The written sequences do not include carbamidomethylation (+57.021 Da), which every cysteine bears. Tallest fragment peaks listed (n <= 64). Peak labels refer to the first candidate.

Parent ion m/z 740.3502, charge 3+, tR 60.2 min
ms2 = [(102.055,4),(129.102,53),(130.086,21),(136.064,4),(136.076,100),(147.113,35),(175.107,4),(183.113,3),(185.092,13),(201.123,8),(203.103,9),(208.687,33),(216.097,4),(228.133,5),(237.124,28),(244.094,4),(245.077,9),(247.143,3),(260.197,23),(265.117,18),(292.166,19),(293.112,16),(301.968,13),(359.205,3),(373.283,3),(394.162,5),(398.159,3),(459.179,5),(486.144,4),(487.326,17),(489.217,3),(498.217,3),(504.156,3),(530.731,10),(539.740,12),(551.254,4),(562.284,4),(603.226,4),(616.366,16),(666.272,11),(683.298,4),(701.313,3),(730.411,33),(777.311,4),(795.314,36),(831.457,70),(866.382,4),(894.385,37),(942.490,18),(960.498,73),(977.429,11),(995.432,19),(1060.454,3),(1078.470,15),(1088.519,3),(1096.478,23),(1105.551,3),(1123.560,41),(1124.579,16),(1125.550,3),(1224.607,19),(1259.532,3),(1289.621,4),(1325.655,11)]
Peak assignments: {"y1 +K": 147.113, "y2 +I": 260.197, "y3 +I": 373.283, "y4 +N": 487.326, "y5 +E": 616.366, "y6 +N": 730.411, "y7 +T": 831.457, "y8 +E": 960.498, "y9 +Y": 1123.560, "y9²⁺": 562.284, "y10 +T": 1224.607, "y11 +T": 1325.655, "b2 +YK": 292.166, "b6": 666.272, "b7 +E": 795.314, "b7²⁺": 398.159, "b8 +V": 894.385, "b9 +T": 995.432, "b9²⁺": 498.217, "b10 +T": 1096.478, "b11 +Y": 1259.532, "y1-H2O": 129.102, "y1-NH3": 130.086, "y8-H2O": 942.490, "y9-H2O": 1105.551, "b7-H2O": 777.311, "b9-H2O": 977.429, "b9-H2O²⁺": 489.217, "b10-H2O": 1078.470, "b10-H2O²⁺": 539.740, "int. TT-CO": 175.107, "int. VT-H2O": 183.113, "int. TT-H2O": 185.092, "int. VT": 201.123, "int. TT": 203.103, "int. TN": 216.097, "int. NI": 228.133, "int. TY-CO": 237.124, "int. NE": 244.094, "int. DE": 245.077, "int. TY": 265.117, "int. YE": 293.112, "int. TYE": 394.162, "immonium E": 102.055, "immonium Y": 136.076}
Sequence: YKGSDDEVTTYETNENIIK 0.99
Modified residues: none
Chemical formula: C95H147N23O38
Calculated monoisotopic mass: 2218.0277 Da
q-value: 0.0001
Neutral mass: 2218.029 Da
Order not shown by the fragments: Y1-K2, G3-D6

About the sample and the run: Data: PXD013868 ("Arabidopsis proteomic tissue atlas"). In terms of species, the sample is from Arabidopsis thaliana. Conditions of this sample: strain: Columbia-0; genotype: wild type. The digestion used trypsin. MS instrument: Q Exactive HF | fragmentation: HCD.